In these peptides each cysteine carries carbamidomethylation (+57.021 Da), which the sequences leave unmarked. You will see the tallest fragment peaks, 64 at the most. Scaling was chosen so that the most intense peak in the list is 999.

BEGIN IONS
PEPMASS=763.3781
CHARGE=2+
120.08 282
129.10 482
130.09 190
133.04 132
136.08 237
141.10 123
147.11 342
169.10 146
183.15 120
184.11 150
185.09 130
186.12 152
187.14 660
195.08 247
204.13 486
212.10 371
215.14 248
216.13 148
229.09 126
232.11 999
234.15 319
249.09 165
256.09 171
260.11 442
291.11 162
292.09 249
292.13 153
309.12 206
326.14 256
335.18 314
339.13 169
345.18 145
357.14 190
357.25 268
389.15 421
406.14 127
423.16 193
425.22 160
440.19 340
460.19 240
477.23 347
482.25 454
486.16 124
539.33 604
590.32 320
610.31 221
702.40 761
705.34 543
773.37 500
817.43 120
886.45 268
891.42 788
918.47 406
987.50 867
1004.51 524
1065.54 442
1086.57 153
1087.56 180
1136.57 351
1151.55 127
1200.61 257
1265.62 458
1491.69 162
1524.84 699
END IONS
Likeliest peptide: NPNNVTLYQFMGK 0.99
Calculated mass: 1524.7395 Da
Precursor mass error: +1.4 ppm
Share of listed intensity explained: 35%
Bond coverage: 11 of 12
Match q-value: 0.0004
From protein: methionine--tRNA ligase (SMACR_05195, A0A8S8ZUZ7)
Species: Sordaria macrospora
Ion assignments:
Imm-F	120.08
y1-18	129.10
y1-17	130.09
Imm-Y	136.08
y1	147.11
a2	184.11
y2-18	186.12
b2-17	195.08
y2	204.13
b2	212.10
b3-17	309.12
b3	326.14
y3	335.18
b4-17	423.16
internal-PNNV	425.22
b4	440.19
y4	482.25
y5	610.31
y6	773.37
y7	886.45
y8	987.50
y9	1086.57
y10	1200.61

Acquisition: Taxonomy: Sordaria macrospora. Recorded for this sample: material: mycelium; medium: Sordaria Westergaard's medium with 50 nM biotin and 40 mg/L arginine; time: 4 days growth; treatment: biotin boost 10 µM, 30 min; extract: biotin affinity purification (Strep-Tactin). The protease used was trypsin. Measured on Q Exactive HF. Where isotope peaks gave a fragment's charge, it was converted to its singly charged m/z.